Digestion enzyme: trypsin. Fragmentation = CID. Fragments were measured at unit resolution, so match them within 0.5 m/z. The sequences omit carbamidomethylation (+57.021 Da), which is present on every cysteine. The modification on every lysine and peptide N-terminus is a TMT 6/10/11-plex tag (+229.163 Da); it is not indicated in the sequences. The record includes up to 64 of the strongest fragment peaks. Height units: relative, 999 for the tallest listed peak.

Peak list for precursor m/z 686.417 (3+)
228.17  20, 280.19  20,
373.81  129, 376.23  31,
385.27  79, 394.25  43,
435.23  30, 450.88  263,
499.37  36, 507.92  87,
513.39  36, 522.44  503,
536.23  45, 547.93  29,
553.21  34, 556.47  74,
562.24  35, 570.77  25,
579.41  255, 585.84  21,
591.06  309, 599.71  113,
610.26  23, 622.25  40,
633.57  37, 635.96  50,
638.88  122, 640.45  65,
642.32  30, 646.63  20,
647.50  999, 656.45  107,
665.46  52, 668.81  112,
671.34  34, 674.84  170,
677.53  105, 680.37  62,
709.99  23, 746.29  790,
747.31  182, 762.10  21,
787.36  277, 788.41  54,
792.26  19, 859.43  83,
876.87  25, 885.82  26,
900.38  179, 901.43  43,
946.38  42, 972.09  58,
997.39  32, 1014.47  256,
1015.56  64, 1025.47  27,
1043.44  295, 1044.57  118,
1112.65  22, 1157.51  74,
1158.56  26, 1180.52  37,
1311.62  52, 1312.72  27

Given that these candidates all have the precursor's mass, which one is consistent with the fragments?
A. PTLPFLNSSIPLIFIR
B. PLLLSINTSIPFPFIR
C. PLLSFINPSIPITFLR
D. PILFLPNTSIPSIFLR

PLLSFINPSIPITFLR, labeled C.

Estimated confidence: 0.99
Annotation: 373.81 (y6^2), 435.23 (y3), 450.88 (b6^2), 507.92 (b7^2), 522.44 (y9^2), 536.23 (y4), 553.21 (b3), 579.41 (y10^2), 591.06 (b9-18^2), 599.71 (b9^2), 622.25 (b4-18), 635.96 (y11^2), 647.50 (b10-18^2), 656.45 (b10^2), 746.29 (y6), 747.31 (y6+i), 787.36 (b5), 788.41 (b5+i), 859.43 (y7), 900.38 (b6), 901.43 (b6+i), 946.38 (y8), 997.39 (b7-17), 1014.47 (b7), 1015.56 (b7+i), 1025.47 (y9-18), 1043.44 (y9), 1044.57 (y9+i), 1157.51 (y10), 1158.56 (y10+i), 1180.52 (b9-18), 1311.62 (b10), 1312.72 (b10+i)